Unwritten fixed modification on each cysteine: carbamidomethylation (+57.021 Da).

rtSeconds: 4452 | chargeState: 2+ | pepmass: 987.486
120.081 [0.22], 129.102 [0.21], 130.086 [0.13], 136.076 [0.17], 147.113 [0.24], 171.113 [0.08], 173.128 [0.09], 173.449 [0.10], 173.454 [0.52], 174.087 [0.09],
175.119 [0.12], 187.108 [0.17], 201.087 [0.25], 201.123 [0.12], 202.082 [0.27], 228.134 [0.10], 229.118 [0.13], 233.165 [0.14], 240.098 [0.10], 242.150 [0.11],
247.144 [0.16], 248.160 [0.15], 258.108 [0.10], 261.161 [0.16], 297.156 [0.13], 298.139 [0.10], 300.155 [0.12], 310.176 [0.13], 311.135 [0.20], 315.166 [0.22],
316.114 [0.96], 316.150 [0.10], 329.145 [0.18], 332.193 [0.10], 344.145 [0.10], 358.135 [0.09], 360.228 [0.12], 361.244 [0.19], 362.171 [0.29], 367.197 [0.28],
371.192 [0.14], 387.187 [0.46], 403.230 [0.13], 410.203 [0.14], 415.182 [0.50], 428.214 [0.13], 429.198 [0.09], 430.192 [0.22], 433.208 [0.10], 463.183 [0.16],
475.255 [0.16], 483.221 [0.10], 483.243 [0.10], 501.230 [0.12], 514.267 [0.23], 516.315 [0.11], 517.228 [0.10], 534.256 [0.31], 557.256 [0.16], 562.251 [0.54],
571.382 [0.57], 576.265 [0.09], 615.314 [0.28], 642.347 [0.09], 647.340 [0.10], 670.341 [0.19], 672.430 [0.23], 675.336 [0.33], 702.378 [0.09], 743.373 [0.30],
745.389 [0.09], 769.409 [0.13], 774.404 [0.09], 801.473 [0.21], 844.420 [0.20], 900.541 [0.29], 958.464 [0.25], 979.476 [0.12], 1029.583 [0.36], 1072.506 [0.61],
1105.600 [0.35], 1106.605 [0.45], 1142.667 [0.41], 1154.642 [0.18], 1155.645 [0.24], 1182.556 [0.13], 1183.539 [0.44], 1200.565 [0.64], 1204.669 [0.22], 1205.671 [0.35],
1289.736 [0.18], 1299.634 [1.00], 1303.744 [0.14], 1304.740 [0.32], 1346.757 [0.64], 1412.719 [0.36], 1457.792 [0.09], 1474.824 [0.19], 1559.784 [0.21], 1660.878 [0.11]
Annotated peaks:
mz,ion
147.113,y1+ +K
310.176,y2+ +Y
367.197,y3+ +G
514.267,y4+ +F
615.314,y5+ +T
743.373,y7+ +GA
844.420,y8+ +T
958.464,y9+ +N
1072.506,y10+ +N
1200.565,y11+ +Q
1299.634,y12+ +V
1412.719,y13+ +I
1559.784,y14+ +F
201.087,b2+ +AE
316.114,b3+ +D
415.182,b4+ +V
562.251,b5+ +F
675.336,b6+ +I
774.404,b7+ +V
129.102,y1-H2O+
130.086,y1-NH3+
1182.556,y11-H2O+
1183.539,y11-NH3+
387.187,a4+
534.256,a5+
647.340,a6+
344.145,int EDV
360.228,int VFI
362.171,int DVF
475.255,int DVFI
120.081,imm F
136.076,imm Y
Call: AEDVFIVQNNTGATFGYK 99%
Formula: C89H132N22O29
Calculated mass: 1972.9531 Da
Source protein: Aldehyde oxidoreductase (SMUL_2101, A0AA86AMD8)
Protein positions: 406-423
Species: Sulfurospirillum multivorans
Order taken from the database: A1-E2, G12-A13

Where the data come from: The study covers Sulfurospirillum multivorans and Sulfurospirillum cavolei NBRC 109482. Conditions of this sample: material: cells; extract: crude extract, short SDS gel cleanup. For digestion, trypsin was used. The instrument in this experiment was Orbitrap Fusion; ions were fragmented by HCD.